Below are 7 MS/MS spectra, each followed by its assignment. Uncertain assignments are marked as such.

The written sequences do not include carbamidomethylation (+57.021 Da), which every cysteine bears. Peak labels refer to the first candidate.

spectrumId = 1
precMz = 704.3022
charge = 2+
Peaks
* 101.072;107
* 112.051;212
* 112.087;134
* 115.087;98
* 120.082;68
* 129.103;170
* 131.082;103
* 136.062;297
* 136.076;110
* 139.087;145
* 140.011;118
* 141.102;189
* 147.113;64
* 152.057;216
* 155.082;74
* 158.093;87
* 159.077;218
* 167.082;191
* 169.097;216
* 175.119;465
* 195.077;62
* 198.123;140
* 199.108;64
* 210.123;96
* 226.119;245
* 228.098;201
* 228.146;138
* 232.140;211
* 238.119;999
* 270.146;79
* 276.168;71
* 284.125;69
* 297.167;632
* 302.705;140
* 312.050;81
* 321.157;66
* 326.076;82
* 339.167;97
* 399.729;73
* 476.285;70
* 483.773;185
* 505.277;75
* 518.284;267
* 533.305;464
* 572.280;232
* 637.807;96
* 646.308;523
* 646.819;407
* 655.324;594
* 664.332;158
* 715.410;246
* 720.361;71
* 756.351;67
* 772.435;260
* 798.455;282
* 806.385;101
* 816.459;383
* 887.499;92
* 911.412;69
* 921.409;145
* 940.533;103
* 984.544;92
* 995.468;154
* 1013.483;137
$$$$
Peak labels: 175.119 y1 +R; 276.168 y2 +T; 476.285 y4 +SL; 533.305 y5 +G; 159.077 b2 +SA; 326.076 b3 +S[+79.9663]; 158.093 y1-NH3; 715.410 y7-H3PO4; 816.459 y8-H3PO4; 887.499 y9-H3PO4; 984.544 y10-H3PO4; 228.098 b3-H3PO4; 131.082 a2; 270.146 int. PAT; 112.087 imm R-NH3
Proposed peptide: SAS[+79.9663]PATS[+79.9663]IGSLTR
How sure: 95%
PTMs: phosphorylation on S3 and phosphorylation on S7
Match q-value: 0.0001
Protein match: BAR domain-containing protein (NCU01068, Q1K8A1)
Protein positions: 411-423
Measured neutral mass: 1406.590 Da

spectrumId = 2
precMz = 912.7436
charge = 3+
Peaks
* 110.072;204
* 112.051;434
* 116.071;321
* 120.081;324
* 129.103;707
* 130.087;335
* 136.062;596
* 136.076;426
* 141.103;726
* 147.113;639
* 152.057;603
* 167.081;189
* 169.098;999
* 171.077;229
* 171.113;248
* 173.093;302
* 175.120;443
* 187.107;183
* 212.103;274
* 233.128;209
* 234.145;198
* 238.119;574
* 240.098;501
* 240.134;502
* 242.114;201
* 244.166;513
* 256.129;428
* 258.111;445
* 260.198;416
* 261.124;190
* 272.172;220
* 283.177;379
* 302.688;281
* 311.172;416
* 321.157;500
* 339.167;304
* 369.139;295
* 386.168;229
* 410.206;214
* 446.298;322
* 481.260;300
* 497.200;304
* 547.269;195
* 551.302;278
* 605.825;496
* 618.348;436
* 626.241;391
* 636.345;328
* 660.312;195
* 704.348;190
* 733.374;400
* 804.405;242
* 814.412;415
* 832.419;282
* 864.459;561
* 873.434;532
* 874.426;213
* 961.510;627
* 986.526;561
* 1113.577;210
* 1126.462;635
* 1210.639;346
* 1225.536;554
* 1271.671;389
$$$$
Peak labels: 147.113 y1 +K; 260.198 y2 +L; 446.298 y4 +SV; 618.348 y6 +GD; 733.374 y7 +D; 804.405 y8 +A; 240.098 b2 +[-17.0265]-QQ; 369.139 b3 +E; 497.200 b4 +Q; 626.241 b5 +E; 1126.462 b9; 1225.536 b10 +V; 129.103 y1-H2O; 130.087 y1-NH3; 873.434 y9-H3PO4; 986.526 y10-H3PO4; 814.412 y17-H3PO4++; 212.103 a2; 238.119 int. PAS-H2O; 256.129 int. PAS; 386.168 int. QEQ
Proposed peptide: [-17.0265]-QQEQEQKEDVPASTALS[+79.9663]ADGDSVLK
How sure: 95%
PTMs: cyclisation to pyroglutamate on the N-terminus and phosphorylation on S17
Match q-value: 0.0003
Protein match: Apopolysialoglycoprotein (NCU02006, Q7SFM6)
Protein positions: 732-756
Measured neutral mass: 2735.209 Da

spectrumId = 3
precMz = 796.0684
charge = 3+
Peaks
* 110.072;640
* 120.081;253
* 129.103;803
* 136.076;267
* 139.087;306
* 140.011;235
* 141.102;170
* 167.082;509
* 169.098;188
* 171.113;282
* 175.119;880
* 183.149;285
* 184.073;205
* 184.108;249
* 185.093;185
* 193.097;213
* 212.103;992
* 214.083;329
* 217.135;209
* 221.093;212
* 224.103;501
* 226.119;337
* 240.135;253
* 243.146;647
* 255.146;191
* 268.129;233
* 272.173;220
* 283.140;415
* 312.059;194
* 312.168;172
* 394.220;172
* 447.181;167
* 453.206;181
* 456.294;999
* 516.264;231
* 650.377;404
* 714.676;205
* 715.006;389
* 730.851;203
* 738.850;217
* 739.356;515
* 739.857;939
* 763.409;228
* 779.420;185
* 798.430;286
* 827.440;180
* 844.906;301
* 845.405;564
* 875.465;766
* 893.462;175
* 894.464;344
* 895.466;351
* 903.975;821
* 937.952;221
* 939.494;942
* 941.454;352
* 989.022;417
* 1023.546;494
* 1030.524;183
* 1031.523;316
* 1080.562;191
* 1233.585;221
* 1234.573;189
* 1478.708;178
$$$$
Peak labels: 175.119 y1 +R; 272.173 y2 +P; 798.430 y16++; 875.465 y18++ +PG; 903.975 y19++ +G; 939.494 y20++ +A; 989.022 y21++ +V; 243.146 b2 +KN; 255.146 y2-NH3; 895.466 y19-NH3++; 1023.546 y22-H3PO4++; 1080.562 y23-H3PO4++; 226.119 b2-NH3; 312.168 b3-H3PO4; 763.409 precursor-H3PO4+++; 212.103 int. GPG; 283.140 int. PNA
Proposed peptide: KNS[+79.9663]VAGPGPNAAAQAAVTAAMRPR
How sure: 90%
PTMs: phosphorylation on S3
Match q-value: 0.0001
Protein match: C2H2 transcription factor (NCU09496, Q7S009)
Protein positions: 145-168
Measured neutral mass: 2385.183 Da

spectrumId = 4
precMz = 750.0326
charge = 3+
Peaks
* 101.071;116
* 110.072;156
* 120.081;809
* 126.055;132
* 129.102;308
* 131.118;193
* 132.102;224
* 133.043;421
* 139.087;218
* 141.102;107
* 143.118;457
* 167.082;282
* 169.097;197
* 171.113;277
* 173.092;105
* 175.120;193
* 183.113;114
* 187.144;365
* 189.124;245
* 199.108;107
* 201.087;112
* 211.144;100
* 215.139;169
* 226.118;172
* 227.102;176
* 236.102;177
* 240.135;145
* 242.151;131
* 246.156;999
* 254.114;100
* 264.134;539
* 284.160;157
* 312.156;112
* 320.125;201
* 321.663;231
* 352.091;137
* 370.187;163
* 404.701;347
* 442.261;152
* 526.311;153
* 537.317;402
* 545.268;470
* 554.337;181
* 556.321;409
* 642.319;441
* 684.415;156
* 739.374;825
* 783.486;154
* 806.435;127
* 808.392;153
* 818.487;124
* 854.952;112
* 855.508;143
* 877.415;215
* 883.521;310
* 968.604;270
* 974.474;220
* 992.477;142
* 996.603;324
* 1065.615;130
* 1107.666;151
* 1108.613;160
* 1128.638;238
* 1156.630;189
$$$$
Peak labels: 1108.613 y9; 806.435 y14++; 854.952 y15++ +P; 171.113 b2 +VA; 129.102 y1-H2O; 143.118 a2; 101.071 imm Q; 110.072 imm H
Proposed peptide: VATTS[+79.9663]PPPHATPVLQHQQMK
How sure: 35%
Other candidates: VATT[+79.9663]SPPPHATPVLQHQQMK (15%); VAT[+79.9663]TSPPPHATPVLQHQQMK (10%); something unlisted (40%)
Measured neutral mass: 2247.076 Da

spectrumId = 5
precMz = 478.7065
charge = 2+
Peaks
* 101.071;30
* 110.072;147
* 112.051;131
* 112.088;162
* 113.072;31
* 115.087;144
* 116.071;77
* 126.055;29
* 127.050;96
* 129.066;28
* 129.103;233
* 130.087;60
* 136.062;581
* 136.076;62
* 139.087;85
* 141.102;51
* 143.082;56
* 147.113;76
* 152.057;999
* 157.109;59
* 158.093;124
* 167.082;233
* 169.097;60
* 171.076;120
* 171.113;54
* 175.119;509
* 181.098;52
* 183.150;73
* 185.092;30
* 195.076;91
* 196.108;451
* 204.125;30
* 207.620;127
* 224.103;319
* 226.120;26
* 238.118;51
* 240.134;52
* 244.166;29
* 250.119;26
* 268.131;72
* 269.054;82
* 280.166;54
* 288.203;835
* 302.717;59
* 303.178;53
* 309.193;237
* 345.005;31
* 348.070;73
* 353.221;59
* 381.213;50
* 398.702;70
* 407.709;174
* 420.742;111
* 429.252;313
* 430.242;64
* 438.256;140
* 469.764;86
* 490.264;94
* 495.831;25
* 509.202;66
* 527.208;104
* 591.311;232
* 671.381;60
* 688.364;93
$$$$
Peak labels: 175.119 y1 +R; 288.203 y2 +I; 490.264 y4 +SD; 591.311 y5 +T; 688.364 y6 +P; 269.054 b2 +TS[+79.9663]; 157.109 y1-H2O; 158.093 y1-NH3; 171.076 b2-H3PO4; 268.131 b3-H3PO4; 112.088 imm R-NH3
Proposed peptide: TS[+79.9663]PTSDIR
How sure: 85%
Other candidates: T[+79.9663]SPTSDIR (10%)
PTMs: phosphorylation on S2
Protein match: Uncharacterized protein (NCU04199, Q1K7D5)
Protein positions: 94-101
Measured neutral mass: 955.398 Da

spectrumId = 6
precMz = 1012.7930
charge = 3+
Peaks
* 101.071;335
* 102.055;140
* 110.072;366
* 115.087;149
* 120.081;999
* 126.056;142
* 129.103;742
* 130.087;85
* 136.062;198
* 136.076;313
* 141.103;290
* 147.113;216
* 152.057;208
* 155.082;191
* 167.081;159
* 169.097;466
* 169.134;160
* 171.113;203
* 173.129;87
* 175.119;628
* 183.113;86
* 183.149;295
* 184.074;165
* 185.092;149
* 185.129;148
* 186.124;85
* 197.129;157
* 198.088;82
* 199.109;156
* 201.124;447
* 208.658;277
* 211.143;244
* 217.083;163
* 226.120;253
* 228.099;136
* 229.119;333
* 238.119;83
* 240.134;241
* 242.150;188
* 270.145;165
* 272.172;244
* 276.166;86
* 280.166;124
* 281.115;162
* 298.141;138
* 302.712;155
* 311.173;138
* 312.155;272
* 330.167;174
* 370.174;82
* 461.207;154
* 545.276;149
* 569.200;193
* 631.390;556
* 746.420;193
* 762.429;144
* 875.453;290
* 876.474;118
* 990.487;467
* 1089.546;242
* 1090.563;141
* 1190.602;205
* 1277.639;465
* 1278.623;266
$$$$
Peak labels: 175.119 y1 +R; 276.166 y2 +T; 631.390 y6; 746.420 y7 +D; 875.453 y8 +E; 990.487 y9 +D; 1089.546 y10 +V; 545.276 y10++; 1190.602 y11 +T; 1277.639 y12 +S; 186.124 b2 +KG; 569.200 b5 +SDT[+79.9663]; 169.097 b2-NH3; 370.174 b4-H2O; 312.155 int. TDL-H2O; 330.167 int. TDL; 461.207 int. PTFD; 101.071 imm Q; 102.055 imm E; 120.081 imm F
Proposed peptide: KGSDT[+79.9663]PTFDSSVTDLQSTVDEDGGKLTR
How sure: 40%
Other candidates: KGS[+79.9663]DTPTFDSSVTDLQSTVDEDGGKLTR (35%); something unlisted (25%)
Measured neutral mass: 3035.357 Da

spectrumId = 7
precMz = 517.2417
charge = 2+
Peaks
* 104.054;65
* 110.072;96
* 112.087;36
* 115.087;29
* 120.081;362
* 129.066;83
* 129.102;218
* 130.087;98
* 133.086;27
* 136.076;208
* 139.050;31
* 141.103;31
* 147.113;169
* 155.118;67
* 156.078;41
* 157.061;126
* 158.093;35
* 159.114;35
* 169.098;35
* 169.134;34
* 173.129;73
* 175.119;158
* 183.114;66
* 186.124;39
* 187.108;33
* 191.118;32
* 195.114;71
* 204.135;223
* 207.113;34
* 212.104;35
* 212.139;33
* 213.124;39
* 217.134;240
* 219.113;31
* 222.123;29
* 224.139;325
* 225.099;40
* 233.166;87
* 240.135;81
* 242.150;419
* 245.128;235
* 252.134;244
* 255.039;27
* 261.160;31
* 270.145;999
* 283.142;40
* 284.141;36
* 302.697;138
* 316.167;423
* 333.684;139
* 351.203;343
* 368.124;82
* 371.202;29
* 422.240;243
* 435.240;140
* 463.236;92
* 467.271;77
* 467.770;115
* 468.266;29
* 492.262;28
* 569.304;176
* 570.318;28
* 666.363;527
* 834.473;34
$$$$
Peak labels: 147.113 y1 +K; 204.135 y2 +G; 351.203 y3 +F; 422.240 y4 +A; 569.304 y5 +F; 666.363 y6 +P; 333.684 y6++; 255.039 b2 +SS[+79.9663]; 368.124 b3 +L; 129.102 y1-H2O; 130.087 y1-NH3; 186.124 y2-H2O; 187.108 y2-NH3; 157.061 b2-H3PO4; 270.145 b3-H3PO4; 191.118 int. FA-CO; 217.134 int. PF-CO; 219.113 int. FA; 245.128 int. PF; 316.167 int. PFA; 463.236 int. PFAF; 120.081 imm F
Proposed peptide: SS[+79.9663]LPFAFGK
How sure: 70%
Other candidates: S[+79.9663]SLPFAFGK (25%)
Protein match: PH domain-containing protein (NCU00935, Q7SFB2)
Protein positions: 467-475
Measured neutral mass: 1032.469 Da

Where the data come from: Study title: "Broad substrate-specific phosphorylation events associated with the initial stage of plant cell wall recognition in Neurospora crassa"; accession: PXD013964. Organism of origin: Neurospora crassa. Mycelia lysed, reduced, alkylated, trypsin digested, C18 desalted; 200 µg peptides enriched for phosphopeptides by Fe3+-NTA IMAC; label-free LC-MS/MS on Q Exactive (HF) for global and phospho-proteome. Peptides were produced with trypsin as the protease.